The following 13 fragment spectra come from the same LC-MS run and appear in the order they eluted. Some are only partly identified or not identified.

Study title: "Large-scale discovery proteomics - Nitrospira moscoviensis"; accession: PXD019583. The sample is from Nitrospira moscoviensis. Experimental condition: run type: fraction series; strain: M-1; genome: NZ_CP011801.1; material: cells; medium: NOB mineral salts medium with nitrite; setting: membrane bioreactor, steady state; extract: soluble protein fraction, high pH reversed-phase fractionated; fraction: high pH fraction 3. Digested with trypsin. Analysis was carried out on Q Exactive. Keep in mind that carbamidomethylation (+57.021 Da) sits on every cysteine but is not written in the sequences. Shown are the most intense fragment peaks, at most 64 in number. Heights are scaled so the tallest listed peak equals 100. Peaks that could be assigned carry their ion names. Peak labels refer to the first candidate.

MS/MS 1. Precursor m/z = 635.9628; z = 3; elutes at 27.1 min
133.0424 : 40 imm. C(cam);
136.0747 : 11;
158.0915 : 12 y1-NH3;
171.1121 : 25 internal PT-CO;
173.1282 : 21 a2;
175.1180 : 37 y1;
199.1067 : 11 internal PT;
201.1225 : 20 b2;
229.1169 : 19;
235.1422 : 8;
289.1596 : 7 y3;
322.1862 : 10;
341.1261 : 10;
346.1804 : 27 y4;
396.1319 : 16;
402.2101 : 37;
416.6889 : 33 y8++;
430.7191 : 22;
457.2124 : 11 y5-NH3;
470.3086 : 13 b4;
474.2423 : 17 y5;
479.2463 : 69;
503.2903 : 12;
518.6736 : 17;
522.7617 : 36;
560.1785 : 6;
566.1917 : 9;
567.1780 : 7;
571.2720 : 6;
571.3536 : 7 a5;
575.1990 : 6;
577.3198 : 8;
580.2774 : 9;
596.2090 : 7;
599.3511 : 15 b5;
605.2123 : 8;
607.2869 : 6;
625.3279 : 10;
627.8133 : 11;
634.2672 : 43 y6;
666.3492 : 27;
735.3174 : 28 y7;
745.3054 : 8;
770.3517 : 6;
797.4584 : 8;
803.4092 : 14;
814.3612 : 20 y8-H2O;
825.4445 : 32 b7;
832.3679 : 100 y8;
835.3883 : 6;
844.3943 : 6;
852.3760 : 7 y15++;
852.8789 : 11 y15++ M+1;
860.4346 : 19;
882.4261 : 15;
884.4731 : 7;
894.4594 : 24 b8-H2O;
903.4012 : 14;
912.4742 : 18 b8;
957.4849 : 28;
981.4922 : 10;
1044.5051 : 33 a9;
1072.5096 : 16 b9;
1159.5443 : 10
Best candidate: VTLREPESCPTCQGGGR as its M+2 isotope
Match probability: 0.99
PTMs: only the fixed ones; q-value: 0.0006; Source protein: Chaperone protein DnaJ (dnaJ, A0A0K2GHP4); Residues: 158-174; Neutral mass: 1904.867 Da (M+2 peak); Residues whose order the peaks leave open: V1-T2, L3-R4, P6-E7

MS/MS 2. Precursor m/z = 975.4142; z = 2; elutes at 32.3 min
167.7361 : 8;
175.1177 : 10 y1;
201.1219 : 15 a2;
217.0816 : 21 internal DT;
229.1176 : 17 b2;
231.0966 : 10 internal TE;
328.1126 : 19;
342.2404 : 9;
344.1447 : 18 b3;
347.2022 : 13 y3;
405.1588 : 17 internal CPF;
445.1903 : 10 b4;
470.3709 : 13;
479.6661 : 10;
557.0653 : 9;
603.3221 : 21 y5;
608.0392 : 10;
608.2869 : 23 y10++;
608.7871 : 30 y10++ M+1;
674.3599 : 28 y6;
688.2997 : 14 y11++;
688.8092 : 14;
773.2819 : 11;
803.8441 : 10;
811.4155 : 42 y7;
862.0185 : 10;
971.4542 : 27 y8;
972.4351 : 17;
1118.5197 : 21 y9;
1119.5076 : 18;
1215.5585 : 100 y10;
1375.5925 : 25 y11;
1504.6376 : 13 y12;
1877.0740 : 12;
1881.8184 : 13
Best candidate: VEDTECPFCHAQQATR as its M+1 isotope
Match probability: 0.99
PTMs: only the fixed ones; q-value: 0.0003; Source protein: Putative regulatory protein FmdB zinc ribbon domain-containing protein (NITMOv2_1099, A0A0K2G9B5); Residues: 25-40; Neutral mass: 1948.814 Da (M+1 peak); Residues whose order the peaks leave open: V1-E2, A14-T15

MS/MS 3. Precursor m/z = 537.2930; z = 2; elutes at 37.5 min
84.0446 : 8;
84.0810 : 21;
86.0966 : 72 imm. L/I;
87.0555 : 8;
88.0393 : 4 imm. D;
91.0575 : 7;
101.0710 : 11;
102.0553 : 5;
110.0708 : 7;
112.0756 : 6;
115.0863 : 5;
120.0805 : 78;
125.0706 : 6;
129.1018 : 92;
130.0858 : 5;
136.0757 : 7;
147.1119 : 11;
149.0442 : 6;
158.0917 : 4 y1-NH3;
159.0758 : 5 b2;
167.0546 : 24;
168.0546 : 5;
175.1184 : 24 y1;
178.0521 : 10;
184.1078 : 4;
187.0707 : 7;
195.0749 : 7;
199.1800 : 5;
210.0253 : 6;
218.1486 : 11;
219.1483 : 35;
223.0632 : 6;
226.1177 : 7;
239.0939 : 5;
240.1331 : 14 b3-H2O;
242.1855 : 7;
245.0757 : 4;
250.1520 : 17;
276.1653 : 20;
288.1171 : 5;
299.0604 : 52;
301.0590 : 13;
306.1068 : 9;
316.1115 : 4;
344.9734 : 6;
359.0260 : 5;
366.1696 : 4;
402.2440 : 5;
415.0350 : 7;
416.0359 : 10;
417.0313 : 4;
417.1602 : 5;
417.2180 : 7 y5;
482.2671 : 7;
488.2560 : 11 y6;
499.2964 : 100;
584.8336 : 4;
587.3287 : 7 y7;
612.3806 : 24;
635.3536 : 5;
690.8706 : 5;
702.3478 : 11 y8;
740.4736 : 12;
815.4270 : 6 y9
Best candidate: GTVLDVAAGGGR as its M+1 isotope
Match probability: 0.90
PTMs: none; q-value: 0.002; Source protein: 7,8-dihydroneopterin aldolase (NITMOv2_1436, A0A0K2GA86); Residues: 145-156; Neutral mass: 1072.571 Da (M+1 peak); Residues whose order the peaks leave open: G1-T2, A8-G11

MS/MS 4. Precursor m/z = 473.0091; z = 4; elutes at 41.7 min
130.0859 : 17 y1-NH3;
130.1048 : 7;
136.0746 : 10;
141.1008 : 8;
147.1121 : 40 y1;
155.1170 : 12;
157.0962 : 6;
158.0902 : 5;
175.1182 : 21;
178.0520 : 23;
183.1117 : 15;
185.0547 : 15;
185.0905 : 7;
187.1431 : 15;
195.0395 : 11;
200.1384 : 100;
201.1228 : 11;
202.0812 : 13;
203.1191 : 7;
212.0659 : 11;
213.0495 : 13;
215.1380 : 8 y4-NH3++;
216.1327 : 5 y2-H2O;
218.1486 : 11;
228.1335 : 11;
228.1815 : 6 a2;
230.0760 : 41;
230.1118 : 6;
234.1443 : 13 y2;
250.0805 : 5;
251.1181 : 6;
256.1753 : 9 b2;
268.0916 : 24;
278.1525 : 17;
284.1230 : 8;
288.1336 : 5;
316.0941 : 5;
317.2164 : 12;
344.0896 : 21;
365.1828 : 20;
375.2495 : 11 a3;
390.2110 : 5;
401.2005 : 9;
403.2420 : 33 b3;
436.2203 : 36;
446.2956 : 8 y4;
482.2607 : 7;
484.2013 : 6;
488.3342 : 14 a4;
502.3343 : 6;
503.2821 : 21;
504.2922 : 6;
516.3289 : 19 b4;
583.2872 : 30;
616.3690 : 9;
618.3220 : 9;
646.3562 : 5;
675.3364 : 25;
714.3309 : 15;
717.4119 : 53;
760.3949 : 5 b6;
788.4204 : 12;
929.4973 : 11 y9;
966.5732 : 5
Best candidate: RVFIEDAKPGEEAIVSK as its M+1 isotope
Match probability: 0.99
PTMs: none; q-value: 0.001; Source protein: Phosphoribosylglycinamide formyltransferase (purN, A0A0K2G999); Residues: 207-223; Neutral mass: 1888.007 Da (M+1 peak); Residues whose order the peaks leave open: R1-V2, E5-D6, A7-K8, P9-A13, I14-V15

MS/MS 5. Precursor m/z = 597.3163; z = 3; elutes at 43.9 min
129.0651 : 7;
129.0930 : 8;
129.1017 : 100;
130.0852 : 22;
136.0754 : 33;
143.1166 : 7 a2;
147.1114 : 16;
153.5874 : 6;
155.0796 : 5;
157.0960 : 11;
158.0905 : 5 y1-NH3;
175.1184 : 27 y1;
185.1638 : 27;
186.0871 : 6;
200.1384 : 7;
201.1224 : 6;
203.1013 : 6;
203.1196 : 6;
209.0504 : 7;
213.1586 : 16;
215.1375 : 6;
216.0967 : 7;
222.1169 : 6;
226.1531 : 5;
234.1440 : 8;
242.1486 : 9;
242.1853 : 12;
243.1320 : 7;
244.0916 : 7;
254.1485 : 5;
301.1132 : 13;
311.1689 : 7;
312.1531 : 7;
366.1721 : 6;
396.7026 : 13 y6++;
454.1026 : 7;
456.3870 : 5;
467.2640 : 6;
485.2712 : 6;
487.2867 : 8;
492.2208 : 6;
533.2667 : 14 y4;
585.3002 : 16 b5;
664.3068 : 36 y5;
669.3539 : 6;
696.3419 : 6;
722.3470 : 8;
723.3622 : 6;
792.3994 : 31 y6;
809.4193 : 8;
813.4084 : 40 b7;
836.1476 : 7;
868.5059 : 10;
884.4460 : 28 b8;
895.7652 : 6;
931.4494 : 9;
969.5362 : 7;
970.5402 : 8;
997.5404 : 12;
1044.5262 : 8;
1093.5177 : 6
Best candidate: AVREELDALKMEQTR as its M+1 isotope
Match probability: 0.90
PTMs: none; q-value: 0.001; Source protein: DNA repair protein RecN (recN, A0A0K2GA97); Residues: 379-393; Neutral mass: 1788.927 Da (M+1 peak); Residues whose order the peaks leave open: A1-E5, L6-D7, E12-T14

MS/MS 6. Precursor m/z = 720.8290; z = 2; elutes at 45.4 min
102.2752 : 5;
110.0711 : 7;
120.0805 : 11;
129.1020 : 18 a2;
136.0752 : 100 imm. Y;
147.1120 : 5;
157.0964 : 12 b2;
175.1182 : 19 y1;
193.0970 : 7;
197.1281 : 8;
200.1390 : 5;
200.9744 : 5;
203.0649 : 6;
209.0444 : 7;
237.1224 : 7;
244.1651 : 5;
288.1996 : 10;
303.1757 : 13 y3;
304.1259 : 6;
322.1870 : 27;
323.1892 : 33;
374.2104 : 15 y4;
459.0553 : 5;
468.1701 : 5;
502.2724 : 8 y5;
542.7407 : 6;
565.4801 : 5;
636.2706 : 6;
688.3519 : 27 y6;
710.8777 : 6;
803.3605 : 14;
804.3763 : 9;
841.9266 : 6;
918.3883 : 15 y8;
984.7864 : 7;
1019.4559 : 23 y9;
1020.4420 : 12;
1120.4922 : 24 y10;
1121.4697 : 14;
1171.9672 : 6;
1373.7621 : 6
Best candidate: VGYTTDDWQAGAR as its M+1 isotope
Match probability: 0.99
PTMs: none; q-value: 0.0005; Source protein: Putative (Glutamate-ammonia-ligase) adenylyltransferase, subunit A (Modular protein) (NITMOv2_1289, A0A0K2GAU2); Residues: 715-727; Neutral mass: 1439.643 Da (M+1 peak); Residues whose order the peaks leave open: V1-G2, G11-A12

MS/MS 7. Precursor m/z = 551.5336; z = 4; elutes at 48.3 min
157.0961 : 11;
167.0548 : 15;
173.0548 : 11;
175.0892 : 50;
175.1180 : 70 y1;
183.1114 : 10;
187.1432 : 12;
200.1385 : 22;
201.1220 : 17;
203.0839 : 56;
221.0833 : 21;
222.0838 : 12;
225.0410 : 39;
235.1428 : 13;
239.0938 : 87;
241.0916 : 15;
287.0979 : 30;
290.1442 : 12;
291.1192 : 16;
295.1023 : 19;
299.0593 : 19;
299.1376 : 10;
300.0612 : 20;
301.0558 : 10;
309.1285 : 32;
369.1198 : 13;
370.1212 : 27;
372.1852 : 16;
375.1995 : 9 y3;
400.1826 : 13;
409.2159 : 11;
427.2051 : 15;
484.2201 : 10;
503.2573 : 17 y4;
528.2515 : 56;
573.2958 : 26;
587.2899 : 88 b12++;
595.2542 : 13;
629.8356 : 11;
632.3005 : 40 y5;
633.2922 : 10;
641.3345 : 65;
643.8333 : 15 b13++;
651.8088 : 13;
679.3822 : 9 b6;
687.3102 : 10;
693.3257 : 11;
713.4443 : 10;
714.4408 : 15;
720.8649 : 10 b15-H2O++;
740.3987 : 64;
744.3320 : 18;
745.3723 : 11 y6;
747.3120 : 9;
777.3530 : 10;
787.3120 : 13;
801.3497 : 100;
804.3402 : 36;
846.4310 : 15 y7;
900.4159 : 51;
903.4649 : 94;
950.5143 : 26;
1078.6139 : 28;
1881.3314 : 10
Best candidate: RPSQPLHGGN[+0.9840]GAIATLEQAER
Match probability: 0.75
Close rivals: none of these (confidence 0.25)
Neutral mass: 2202.105 Da

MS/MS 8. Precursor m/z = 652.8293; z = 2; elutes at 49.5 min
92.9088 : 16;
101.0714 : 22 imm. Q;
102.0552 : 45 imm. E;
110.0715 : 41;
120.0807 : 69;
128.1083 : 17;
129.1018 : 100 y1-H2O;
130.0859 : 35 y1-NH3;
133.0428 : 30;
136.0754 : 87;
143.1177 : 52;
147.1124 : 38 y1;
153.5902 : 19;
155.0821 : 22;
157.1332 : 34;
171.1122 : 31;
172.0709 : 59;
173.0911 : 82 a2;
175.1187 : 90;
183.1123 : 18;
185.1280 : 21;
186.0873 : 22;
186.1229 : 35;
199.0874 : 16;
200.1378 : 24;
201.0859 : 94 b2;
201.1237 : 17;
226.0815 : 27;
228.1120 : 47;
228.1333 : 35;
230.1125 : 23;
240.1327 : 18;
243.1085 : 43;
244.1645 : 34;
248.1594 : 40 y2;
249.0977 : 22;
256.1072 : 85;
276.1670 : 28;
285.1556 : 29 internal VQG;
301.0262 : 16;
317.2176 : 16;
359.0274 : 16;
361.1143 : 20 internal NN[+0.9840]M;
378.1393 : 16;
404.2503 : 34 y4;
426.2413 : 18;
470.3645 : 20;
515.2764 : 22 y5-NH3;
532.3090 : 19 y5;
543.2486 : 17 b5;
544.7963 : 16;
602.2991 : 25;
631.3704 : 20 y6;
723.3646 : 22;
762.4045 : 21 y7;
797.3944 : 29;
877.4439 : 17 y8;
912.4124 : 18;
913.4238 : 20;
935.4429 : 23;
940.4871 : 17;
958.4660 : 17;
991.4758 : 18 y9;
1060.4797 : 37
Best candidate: AELNN[+0.9840]MVQGVTK
Match probability: 0.98
PTMs: deamidation on N5; Precursor mass error: -0.1 ppm; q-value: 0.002; Source protein: Large ribosomal subunit protein uL6 (rplF, A0A0K2G9V7); Residues: 70-81; Neutral mass: 1303.644 Da; Residues whose order the peaks leave open: A1-E2, G9-V10

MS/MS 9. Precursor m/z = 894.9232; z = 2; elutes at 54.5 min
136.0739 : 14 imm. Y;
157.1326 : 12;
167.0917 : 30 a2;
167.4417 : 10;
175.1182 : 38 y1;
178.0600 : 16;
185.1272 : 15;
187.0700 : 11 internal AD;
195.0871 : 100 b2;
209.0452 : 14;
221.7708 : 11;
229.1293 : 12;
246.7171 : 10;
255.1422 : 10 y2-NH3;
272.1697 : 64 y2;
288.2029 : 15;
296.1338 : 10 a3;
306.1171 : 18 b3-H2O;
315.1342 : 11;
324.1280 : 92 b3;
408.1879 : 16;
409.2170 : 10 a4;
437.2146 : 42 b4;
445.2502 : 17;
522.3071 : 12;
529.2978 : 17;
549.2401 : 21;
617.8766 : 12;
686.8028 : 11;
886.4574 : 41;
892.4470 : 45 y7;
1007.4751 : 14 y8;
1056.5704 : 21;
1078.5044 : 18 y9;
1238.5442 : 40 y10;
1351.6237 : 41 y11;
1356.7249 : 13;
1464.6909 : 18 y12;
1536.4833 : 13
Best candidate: GHELLCADYSQIEPR as its M+1 isotope
Match probability: 0.99
PTMs: only the fixed ones; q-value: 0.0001; Source protein: DNA polymerase I (polA, A0A0K2GIU7); Residues: 644-658; Neutral mass: 1787.832 Da (M+1 peak); Residues whose order the peaks leave open: G1-H2, Y9-E13

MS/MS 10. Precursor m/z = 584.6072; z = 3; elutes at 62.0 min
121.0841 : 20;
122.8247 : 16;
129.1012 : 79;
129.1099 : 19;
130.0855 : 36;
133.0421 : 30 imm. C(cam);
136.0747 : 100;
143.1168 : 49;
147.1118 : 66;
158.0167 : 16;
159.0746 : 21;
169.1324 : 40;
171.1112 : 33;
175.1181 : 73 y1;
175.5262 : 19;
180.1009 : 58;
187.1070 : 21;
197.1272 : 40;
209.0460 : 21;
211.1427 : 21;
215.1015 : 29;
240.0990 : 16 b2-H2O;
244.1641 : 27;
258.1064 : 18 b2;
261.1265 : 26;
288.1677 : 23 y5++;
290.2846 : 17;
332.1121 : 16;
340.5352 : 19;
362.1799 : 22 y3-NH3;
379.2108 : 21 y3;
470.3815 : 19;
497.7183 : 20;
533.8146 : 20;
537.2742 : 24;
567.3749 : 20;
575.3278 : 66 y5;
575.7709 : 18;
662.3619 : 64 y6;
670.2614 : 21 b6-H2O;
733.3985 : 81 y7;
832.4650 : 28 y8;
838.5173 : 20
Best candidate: QESLDDCAVASPVFGR as its M+1 isotope
Match probability: 0.90
PTMs: only the fixed ones; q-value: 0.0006; Source protein: TniQ domain-containing protein (NITMOv2_0117, A0A0K2G7H6); Residues: 360-375; Neutral mass: 1750.800 Da (M+1 peak); Residues whose order the peaks leave open: Q1-E2, S3-A8, P12-V13, F14-G15

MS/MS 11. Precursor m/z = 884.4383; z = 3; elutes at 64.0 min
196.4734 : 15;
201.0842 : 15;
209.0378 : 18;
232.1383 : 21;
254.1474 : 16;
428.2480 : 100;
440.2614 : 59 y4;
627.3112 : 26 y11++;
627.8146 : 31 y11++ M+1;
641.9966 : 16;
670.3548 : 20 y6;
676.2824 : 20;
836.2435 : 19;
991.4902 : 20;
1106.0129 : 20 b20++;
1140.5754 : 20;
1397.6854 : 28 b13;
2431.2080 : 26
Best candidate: IGEEIGELRDAVDQSRPDTEPPAR as its M+1 isotope
Match probability: 0.60
Close rivals: none of these (confidence 0.40)
Neutral mass: 2650.293 Da (M+1 peak)

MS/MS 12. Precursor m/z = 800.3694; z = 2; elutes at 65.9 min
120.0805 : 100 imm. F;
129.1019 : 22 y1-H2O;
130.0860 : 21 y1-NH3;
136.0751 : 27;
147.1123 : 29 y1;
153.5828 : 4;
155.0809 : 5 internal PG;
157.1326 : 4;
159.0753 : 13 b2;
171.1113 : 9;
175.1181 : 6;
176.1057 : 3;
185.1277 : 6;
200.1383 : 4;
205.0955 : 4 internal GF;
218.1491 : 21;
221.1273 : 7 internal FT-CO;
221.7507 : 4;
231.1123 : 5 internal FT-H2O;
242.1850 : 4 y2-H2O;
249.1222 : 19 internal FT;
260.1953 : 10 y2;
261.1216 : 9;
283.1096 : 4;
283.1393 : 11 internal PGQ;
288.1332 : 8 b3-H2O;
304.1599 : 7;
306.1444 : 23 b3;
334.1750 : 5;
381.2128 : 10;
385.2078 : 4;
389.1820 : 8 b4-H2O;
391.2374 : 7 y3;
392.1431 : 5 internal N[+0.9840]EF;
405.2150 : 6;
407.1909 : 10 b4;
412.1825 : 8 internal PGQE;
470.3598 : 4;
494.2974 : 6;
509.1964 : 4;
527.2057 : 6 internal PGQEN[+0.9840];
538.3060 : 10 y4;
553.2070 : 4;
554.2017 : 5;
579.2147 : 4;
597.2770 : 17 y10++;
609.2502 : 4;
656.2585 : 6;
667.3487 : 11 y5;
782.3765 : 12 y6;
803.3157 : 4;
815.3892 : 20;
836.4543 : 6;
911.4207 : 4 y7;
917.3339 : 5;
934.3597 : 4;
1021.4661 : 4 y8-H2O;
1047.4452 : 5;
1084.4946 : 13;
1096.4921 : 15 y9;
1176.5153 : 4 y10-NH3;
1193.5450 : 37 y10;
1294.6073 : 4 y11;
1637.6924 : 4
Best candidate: TGFTPGQEN[+0.9840]EFMIK
Match probability: 0.99
PTMs: deamidation on N9; Precursor mass error: -2.8 ppm; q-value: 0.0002; Neutral mass: 1598.724 Da; Residues whose order the peaks leave open: T1-G2, G6-Q7

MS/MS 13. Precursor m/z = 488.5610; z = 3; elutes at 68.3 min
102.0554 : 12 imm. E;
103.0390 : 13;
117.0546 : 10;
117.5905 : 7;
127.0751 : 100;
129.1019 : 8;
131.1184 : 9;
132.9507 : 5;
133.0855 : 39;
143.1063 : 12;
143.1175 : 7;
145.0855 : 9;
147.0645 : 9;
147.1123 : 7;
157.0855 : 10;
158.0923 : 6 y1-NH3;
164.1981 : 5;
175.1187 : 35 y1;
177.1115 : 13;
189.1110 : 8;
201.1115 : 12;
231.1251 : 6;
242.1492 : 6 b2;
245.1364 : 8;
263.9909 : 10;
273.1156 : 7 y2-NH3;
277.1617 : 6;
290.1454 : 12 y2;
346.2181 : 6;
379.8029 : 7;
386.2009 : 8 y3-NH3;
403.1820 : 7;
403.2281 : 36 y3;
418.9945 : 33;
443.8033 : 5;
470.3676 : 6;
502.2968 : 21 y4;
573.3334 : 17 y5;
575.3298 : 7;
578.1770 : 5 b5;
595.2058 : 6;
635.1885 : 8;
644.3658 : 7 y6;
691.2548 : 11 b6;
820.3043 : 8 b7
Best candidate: LQPEGLEAAVLDR with an iron(III) ion in place of three protons (+52.911 Da) (unlocalised)
Match probability: 0.90
Source protein: Proteasome subunit alpha (prcA, A0A0K2GH61); Residues: 197-209; Neutral mass: 1462.661 Da